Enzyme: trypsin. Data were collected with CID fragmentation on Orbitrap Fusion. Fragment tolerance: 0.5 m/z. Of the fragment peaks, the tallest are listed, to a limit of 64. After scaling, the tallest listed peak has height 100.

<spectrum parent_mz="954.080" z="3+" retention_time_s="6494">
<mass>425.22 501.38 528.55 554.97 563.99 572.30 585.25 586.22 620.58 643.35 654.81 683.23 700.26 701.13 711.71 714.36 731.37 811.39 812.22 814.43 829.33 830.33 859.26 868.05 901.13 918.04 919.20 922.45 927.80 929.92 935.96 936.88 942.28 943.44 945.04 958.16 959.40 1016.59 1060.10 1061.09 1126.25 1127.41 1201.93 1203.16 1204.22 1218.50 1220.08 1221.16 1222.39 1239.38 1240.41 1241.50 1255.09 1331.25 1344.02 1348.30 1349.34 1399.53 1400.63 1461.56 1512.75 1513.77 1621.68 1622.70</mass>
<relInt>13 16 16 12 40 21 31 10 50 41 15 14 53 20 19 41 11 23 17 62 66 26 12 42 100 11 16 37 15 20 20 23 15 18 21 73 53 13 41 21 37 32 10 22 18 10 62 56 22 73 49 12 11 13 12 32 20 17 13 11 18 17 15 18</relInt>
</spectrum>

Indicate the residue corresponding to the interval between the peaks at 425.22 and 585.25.
Gap 160.03: cysteine (C) with carbamidomethylation, residue mass 160.03.

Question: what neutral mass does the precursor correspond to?
First m/z − 1.00728, then × 3: 2859.218 Da.

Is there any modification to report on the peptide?
Yes, it bears a TMT 6/10/11-plex tag on the N-terminus, carbamidomethylation on C12, carbamidomethylation on C15 and carbamidomethylation on C20.

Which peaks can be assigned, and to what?
425.22 y(3) | 585.25 y(4) | 814.43 y(6) | 945.04 y(7) | 1060.10 y(8) | 1220.08 y(9) | 1348.30 y(10) | 1461.56 y(11) | 731.37 y(11)^2+ | 868.05 y(13)^2+ | 1016.59 y(16)^2+ | 572.30 b(4) | 643.35 b(5) | 714.36 b(6) | 829.33 b(7) | 1126.25 b(10) | 1239.38 b(11) | 620.58 b(11)^2+ | 1399.53 b(12) | 1512.75 b(13) | 901.13 b(15)^2+ | 1218.50 b(20)^2+ | 1344.02 b(22)^2+ | 1331.25 y(10)-NH3 | 1622.70 b(14)-H2O | 700.26 y(5) or b(12)^2+ | 811.39 y(12)^2+ or b(7)-H2O | 958.16 b(8) or b(16)^2+ | 586.22 y(4) isotope | 830.33 b(7) isotope | 1061.09 y(8) isotope | 1127.41 b(10) isotope | 1221.16 y(9) isotope | 1240.41 b(11) isotope | 1349.34 y(10) isotope | 1400.63 b(12) isotope | 1513.77 b(13) isotope

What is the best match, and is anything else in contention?
(tmt)-AAEAAADEPALC(cam)LQC(cam)DMNDC(cam)YSR
Confidence: very high, 99%
Could also be: none in contention

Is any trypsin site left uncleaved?
No missed cleavages.